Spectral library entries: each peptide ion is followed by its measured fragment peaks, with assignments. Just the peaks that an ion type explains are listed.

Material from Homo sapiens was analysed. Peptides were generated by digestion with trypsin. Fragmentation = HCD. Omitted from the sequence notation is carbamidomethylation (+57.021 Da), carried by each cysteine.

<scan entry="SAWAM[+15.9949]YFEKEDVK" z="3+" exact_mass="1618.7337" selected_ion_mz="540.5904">
<mzs>102.06 120.08 129.10 130.09 131.08 136.08 141.07 147.11 159.08 159.09 219.08 228.17 245.08 246.18 311.14 361.21 472.25 502.22 570.79 602.79 606.31 638.31 638.80 894.46 1057.53 1140.57</mzs>
<intensities>14 44 60 38 83 65 6 45 29 100 4 13 4 61 4 4 4 4 5 5 13 6 6 6 14 4</intensities>
<label>"Imm-E" "Imm-F" "y1-H2O" "y1-NH3" "a2" "Imm-Y" "b2-H2O" "y1" "b2" "Imm-W" "internal AM[+15.9949]" "y2-H2O" "internal ED" "y2" "internal YF" "y3" "y4-H2O" "internal EKED" "y9-CH4SO++" "y9++" "y10-CH4SO++" "y10++" "y10++ 13C" "y7" "y8" "y9-CH4SO"</label>
</scan>
Est. probability: 99%